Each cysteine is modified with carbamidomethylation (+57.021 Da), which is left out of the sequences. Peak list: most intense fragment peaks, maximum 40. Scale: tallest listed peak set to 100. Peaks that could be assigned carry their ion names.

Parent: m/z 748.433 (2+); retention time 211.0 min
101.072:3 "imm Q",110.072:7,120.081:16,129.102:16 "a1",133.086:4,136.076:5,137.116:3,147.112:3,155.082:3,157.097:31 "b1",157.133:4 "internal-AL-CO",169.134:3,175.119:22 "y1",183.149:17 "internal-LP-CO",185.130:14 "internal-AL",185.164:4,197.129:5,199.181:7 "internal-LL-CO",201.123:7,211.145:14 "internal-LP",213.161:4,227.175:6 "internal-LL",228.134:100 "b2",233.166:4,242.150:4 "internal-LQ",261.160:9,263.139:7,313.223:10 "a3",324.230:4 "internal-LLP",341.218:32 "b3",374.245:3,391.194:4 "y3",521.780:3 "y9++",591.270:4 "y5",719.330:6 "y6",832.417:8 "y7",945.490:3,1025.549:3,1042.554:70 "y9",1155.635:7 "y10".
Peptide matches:
  (+43.01)-IALLPLLQAETDR, probability 0.99
Modified residues: carbamylation on the N-terminus
Formula: C66H114N18O21
Calculated monoisotopic mass: 1494.8406 Da
Explained intensity: 80%
Bond coverage: 9 of 12
Source protein: NADH dehydrogenase [ubiquinone] 1 alpha subcomplex subunit 13 (NDUFA13, Q9P0J0)
Location: 69-81
Taxon: Homo sapiens
Precursor neutral mass: 1494.851 Da

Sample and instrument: The sample was prepared from Homo sapiens. Cleavage enzyme: trypsin. Ion dissociation was performed by HCD.